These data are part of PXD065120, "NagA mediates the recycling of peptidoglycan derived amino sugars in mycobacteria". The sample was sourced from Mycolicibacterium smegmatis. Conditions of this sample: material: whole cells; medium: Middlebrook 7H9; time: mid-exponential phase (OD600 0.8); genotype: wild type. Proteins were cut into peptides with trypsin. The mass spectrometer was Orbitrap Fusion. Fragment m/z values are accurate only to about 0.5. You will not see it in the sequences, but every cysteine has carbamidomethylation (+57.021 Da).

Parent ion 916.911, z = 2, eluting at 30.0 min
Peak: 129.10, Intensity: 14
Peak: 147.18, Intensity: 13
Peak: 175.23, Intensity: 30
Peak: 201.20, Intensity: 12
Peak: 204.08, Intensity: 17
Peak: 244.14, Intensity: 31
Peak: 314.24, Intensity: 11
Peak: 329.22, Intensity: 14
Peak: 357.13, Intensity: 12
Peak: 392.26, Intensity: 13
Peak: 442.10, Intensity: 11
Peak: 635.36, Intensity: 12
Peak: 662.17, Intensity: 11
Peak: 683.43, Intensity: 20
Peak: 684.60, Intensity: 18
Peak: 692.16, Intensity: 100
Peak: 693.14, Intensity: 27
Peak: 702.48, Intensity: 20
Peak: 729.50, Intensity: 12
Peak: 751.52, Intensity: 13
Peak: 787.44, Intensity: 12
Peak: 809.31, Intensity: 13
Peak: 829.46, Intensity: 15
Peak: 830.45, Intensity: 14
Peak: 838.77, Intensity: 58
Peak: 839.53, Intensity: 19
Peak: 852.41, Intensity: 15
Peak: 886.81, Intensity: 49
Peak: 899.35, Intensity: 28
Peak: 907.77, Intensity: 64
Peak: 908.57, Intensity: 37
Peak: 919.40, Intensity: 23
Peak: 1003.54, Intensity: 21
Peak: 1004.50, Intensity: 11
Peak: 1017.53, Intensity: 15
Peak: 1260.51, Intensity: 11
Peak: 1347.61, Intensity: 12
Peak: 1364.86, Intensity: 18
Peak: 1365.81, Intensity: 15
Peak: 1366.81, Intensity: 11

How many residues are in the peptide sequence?
It has 18 residues.

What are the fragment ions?
b2 (129.10); y1 (147.18); y2-NH3 (201.20); b3 (244.14); a4 (329.22); b4 (357.13); y4 (392.26); y6 (635.36); prec-H2O²⁺ (907.77); y10 (1017.53); y12 (1260.51); y13 (1347.61)

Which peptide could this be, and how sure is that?
- GADIESDQVGPENESSAK, 99%

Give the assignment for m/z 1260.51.
m/z 1260.51 is y12: the last 12 residues (DQVGPENESSAK), charge 1+.